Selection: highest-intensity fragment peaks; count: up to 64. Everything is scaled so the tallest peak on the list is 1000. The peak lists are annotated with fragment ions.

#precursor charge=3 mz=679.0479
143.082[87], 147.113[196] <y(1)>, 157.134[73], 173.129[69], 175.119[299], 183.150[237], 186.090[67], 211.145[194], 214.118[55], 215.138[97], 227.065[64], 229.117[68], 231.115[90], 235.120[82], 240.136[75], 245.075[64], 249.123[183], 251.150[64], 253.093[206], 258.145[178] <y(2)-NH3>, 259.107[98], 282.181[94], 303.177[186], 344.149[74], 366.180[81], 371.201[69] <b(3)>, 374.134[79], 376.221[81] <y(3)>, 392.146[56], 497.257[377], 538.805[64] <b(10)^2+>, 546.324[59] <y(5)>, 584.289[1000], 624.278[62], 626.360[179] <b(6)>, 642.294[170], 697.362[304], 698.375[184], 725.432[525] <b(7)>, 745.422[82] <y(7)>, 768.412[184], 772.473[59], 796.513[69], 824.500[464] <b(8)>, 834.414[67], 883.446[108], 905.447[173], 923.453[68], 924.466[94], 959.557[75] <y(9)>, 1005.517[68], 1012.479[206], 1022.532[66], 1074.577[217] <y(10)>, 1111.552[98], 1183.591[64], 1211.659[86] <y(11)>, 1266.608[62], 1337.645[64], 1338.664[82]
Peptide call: RVDAIAVVHDTLAQGLTQK
Assignment confidence: 99%
Molecular formula: C88H151N27O28; Mass error: -0.2 ppm; Intensity explained: 26%; Backbone bonds with an ion: 10 of 18; Neutral mass: 2034.122 Da; Residues whose order the peaks leave open: R1-D3, A4-A6, T11-L12, A13-Q14, G15-L16, T17-Q18
Probable co-eluting peptide: EFDLHPLAVEDALSGHQR (3+), giving y(1) at 175.119; y(2) at 303.177; b(3) at 392.146; y(4) at 497.257; y(5) at 584.289; b(5) at 642.294; y(7) at 768.412; y(9) at 1012.479; b(9) at 1022.532; y(10) at 1111.552; b(11) at 1266.608; b(12) at 1337.645

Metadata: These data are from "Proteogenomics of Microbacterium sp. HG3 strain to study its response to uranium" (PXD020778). Sample: Microbacterium sp. Conditions of this sample: strain: HG3. Proteins were cut into peptides with trypsin. The instrument used was Q Exactive HF.